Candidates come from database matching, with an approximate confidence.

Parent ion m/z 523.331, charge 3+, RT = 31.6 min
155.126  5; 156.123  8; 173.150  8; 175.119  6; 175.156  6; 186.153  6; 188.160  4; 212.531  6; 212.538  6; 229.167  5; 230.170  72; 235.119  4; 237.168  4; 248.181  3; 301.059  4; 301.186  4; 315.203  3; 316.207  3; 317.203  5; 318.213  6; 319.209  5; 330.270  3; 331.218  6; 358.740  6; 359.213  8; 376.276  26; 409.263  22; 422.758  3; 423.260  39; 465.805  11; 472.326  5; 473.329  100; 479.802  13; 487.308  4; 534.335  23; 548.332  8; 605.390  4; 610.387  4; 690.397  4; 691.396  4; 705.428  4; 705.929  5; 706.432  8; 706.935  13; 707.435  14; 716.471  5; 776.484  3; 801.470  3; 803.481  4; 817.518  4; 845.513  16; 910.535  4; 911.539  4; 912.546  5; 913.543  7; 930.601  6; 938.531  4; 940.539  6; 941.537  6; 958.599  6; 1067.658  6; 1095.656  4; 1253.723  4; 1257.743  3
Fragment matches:
ion	m/z
y1	376.276
y2	473.329
y2^2	237.168
y3	610.387
y6^2	605.390
b1	359.213
b2	716.471
b2^2	358.740
b3	845.513
b3^2	423.260
b4	958.599
b4^2	479.802
b5	1095.656
b5^2	548.332
a1	331.218
a3	817.518
a4	930.601
a5	1067.658
internal-HP	235.119
internal-K(tmt)E	487.308
whole tag	230.170
Sequence: (tmt)-EK(tmt)ELHPK(tmt) - firm
Modified residues: a TMT 6/10/11-plex tag on the N-terminus, a TMT 6/10/11-plex tag on K2 and a TMT 6/10/11-plex tag on K7
Intensity explained: 57%
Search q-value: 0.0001
Source protein: NADH dehydrogenase [ubiquinone] flavoprotein 3, mitochondrial (Ndufv3, Q8BK30)
Order not shown by the fragments: none

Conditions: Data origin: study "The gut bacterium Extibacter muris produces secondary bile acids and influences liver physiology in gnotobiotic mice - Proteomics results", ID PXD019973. The sample was obtained from Mus musculus. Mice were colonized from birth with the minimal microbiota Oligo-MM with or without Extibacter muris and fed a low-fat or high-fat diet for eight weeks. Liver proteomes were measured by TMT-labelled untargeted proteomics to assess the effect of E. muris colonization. Sample details: material: liver. The peptides come from proteins digested with trypsin. Source instrument: Q Exactive HF.